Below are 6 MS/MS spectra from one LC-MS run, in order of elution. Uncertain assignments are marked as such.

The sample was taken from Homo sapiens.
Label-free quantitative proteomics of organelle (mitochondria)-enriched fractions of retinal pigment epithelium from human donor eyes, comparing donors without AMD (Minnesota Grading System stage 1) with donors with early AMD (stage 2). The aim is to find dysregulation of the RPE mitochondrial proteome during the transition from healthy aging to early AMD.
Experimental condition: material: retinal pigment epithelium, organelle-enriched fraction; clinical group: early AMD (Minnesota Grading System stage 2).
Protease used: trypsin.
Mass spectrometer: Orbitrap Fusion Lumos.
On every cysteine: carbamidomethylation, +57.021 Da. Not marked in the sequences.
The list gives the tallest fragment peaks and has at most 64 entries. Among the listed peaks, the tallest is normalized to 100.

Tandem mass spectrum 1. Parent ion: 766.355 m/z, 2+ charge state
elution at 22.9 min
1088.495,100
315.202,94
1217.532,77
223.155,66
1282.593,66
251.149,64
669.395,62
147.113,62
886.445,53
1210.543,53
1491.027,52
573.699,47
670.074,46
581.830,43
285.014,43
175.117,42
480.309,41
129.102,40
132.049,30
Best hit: GGSLESDGCPKEPAK
Reliability: fairly confident
What each peak is:
y10	1088.495
y3	315.202
y6	669.395
y1	147.113
y8	886.445
y1-H2O	129.102

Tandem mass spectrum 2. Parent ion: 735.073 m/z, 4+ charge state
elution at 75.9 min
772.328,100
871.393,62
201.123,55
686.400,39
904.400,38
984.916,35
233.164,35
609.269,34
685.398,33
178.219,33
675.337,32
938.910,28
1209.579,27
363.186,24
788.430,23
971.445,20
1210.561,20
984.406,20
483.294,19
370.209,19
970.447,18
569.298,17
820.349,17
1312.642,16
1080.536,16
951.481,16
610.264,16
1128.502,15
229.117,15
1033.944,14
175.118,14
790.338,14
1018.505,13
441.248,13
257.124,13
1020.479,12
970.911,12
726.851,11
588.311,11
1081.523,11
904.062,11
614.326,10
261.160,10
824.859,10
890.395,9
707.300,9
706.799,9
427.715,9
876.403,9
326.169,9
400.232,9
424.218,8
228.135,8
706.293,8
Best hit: DLPIHACSYCGIHDPACVVYCNTSK
Reliability: fairly confident
What each peak is:
y6	772.328
y7	871.393
a2	201.123
b16++	904.400
b17++ isotope	984.916
y5	609.269
b17++	984.406
b14++	820.349
b2	229.117
b18++	1033.944
y12++	707.300
b8-H2O	876.403
b3	326.169

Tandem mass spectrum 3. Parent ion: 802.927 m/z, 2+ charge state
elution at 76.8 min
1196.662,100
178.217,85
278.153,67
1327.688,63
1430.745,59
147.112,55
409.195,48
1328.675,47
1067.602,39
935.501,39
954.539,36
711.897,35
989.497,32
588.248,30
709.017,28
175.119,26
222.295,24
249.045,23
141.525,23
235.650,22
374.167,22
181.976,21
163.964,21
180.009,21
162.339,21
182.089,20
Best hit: LSSVRPTNVLEMMK
Reliability: fairly confident
What each peak is:
b11	1196.662
y2	278.153
b12	1327.688
y1	147.112
y3	409.195
b10	1067.602
b9	954.539

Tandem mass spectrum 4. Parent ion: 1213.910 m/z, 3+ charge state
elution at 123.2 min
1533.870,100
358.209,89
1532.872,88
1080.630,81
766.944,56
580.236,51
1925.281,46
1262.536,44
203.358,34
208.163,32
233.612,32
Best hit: QDHQEGPSPECLGGEEDELPGLGGAPLQGLTLPNK
Reliability: tentative
What each peak is:
y16 isotope	1533.870
y3	358.209
y16	1532.872
y10	1080.630
y16++	766.944

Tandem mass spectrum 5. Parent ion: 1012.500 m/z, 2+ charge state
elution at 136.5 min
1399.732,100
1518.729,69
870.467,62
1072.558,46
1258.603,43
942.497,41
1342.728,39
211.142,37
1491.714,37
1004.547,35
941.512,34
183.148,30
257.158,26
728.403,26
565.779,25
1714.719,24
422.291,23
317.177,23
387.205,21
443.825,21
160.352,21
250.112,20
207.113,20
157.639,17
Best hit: SFIGTPYWMAPEVAAVER
Reliability: fairly confident
What each peak is:
y13	1518.729
y8	870.467
y10	1072.558
y11	1258.603
y9	941.512
b4-H2O	387.205
a2	207.113

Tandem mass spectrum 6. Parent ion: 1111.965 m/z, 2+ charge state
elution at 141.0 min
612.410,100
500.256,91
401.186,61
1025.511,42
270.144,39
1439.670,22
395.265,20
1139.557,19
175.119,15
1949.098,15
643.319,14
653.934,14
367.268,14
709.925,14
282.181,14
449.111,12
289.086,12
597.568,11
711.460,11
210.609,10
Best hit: [Acetyl]-MDCYTANWNPLGDSAFYR
Reliability: fairly confident
What each peak is:
y9	1025.511
y12	1439.670
y10	1139.557
y1	175.119
y5	643.319
b3	449.111
b2	289.086